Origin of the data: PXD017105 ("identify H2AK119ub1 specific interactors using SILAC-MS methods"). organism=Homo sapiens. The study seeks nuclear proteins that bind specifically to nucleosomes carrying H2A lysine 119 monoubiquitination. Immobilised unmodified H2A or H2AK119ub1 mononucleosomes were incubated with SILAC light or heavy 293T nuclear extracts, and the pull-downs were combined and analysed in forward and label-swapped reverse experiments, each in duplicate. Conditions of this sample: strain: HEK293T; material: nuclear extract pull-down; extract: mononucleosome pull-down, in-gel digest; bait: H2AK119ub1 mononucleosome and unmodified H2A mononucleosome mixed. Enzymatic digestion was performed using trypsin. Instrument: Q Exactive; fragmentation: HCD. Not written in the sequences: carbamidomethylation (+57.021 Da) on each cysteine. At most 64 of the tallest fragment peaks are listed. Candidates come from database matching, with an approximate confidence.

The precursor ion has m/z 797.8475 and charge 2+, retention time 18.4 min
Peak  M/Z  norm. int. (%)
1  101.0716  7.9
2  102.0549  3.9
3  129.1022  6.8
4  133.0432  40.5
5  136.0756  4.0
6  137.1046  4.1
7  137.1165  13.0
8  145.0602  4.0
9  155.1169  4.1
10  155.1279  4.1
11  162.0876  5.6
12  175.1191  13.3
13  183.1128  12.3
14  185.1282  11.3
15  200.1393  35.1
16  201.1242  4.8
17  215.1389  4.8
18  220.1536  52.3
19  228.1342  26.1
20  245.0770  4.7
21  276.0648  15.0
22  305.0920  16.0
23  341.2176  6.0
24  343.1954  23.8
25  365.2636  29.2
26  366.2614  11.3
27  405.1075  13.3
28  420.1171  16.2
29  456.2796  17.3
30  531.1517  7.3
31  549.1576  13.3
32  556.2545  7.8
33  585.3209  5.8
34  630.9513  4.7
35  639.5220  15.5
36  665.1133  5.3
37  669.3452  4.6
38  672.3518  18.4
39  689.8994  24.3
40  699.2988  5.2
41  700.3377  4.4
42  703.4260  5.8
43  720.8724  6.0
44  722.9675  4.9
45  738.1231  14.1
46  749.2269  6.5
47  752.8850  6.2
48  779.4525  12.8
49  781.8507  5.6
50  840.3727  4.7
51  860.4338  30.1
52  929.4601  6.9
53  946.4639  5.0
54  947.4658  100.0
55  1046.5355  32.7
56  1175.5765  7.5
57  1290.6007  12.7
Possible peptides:
1. SGCDEVSSTSEIGTR[Label:13C(6)15N(4)] [secure, 99%]
Mods: a heavy SILAC label on R15
Error: -0.7 ppm
Share of listed intensity explained: 51%
Protein: Zinc finger protein 106 (ZNF106, Q9H2Y7)
Organism: Homo sapiens
Observed mass: 1593.680 Da
Order taken from the database: S1-G2, S8-T9, G13-T14
Peak annotations: immonium E 102.0549, immonium C(cam) 133.0432, b2 145.0602, y1 185.1282, int(DE) 245.0770, int(CD) 276.0648, b3 305.0920, y3 343.1954, int(CDE) 405.1075, b4 420.1171, y4 456.2796, b5-H2O 531.1517, b5 549.1576, y5 585.3209, y6 672.3518, y8 860.4338, y9-H2O 929.4601, y9 947.4658, y10 1046.5355, y11 1175.5765, y12 1290.6007